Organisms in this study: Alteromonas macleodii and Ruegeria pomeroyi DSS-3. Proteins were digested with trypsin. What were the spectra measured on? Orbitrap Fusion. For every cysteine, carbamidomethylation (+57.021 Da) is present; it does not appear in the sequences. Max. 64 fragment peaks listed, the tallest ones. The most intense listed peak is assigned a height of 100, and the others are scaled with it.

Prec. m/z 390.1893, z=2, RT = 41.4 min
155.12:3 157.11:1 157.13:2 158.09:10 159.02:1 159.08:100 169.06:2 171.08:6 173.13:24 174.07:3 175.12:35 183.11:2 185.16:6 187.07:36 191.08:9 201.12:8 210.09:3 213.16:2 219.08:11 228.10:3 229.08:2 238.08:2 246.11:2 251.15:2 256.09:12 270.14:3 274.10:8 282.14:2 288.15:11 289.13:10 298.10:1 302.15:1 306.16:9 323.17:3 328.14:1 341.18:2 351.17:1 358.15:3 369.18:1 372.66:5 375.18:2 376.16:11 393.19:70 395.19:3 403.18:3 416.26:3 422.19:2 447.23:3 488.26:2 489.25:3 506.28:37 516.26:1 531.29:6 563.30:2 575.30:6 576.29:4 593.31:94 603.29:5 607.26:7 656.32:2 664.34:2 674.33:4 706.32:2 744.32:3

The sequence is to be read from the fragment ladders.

The precursor ion at m/z 390.1893 carries charge 2+, so its neutral mass is 778.364 Da.

From the C-terminus, the y series, with water plus one proton (19.018) as its origin:
y1 175.12: +156.10 = R
y2 306.16: +131.04 = M
y3 393.19: +87.03 = S
y4 506.28: +113.09 = L/I
y5 593.31: +87.03 = S
y6 664.34: +71.03 = A
Delta (MH+ - last y): 115.03 = D

Series: b; read from: N-terminus; start: a proton (1.007):
b(n) 187.07: +186.06 = a gap that may be W, or A + D, or E + G (this step gives no order)
b(n) 274.10: +87.03 = S

With a calculated mass of 778.364 Da, DASLSMR is the matched peptide. Note that the steps do not separate L from I.

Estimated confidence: confident
Labelled peaks: y1-H2O 157.11, y1-NH3 158.09, a2 159.08, b2-H2O 169.06, int(SL-CO) 173.13, y1 175.12, int(SL-H2O) 183.11, b2 187.07, int(SM-CO) 191.08, int(SL) 201.12, int(SM) 219.08, a3 246.11, b3-H2O 256.09, b3 274.10, y5-H2O++ 288.15, y2-NH3 289.13, y2 306.16, b4-H2O 369.18, y3-H2O 375.18, y3-NH3 376.16, y3 393.19, y4-H2O 488.26, y4-NH3 489.25, y4 506.28, y5-H2O 575.30, y5 593.31, y6 664.34